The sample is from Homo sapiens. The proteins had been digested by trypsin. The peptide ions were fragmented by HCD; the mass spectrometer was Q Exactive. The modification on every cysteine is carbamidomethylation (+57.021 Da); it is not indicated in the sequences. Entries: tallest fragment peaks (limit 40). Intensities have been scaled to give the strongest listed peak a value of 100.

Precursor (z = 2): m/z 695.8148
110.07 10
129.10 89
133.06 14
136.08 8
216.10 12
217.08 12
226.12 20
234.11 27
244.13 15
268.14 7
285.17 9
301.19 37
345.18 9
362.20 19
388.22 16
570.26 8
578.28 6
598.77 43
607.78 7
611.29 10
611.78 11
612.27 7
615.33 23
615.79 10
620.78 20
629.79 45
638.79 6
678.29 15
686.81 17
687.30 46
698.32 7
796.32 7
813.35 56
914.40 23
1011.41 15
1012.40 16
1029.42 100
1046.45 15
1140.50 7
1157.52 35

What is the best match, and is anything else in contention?
  QRYYSDTN[Deamidated]KTN | 99%

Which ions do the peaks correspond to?
m/z 133.06: y1
m/z 234.11: y2
m/z 362.20: y3
m/z 578.28: y5
m/z 285.17: b2
m/z 611.29: b4
m/z 698.32: b5
m/z 813.35: b6
m/z 914.40: b7
m/z 1029.42: b8
m/z 1157.52: b9
m/z 629.79: b10++
m/z 216.10: y2-H2O
m/z 217.08: y2-NH3
m/z 345.18: y3-NH3
m/z 268.14: b2-NH3
m/z 796.32: b6-NH3
m/z 1011.41: b8-H2O
m/z 1012.40: b8-NH3
m/z 1140.50: b9-NH3
m/z 570.26: b9-H2O++
m/z 620.78: b10-H2O++
m/z 686.81: precursor-H2O++
m/z 687.30: precursor-NH3++
m/z 244.13: int N[Deamidated]K
m/z 136.08: Y immonium

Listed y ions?
y1, y2, y3 and y5.

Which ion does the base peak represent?
m/z 1029.42 represents b8, namely the first 8 residues (QRYYSDTN), charge 1+.

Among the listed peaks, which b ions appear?
b2, b4, b5, b6, b7, b8, b9 and b10.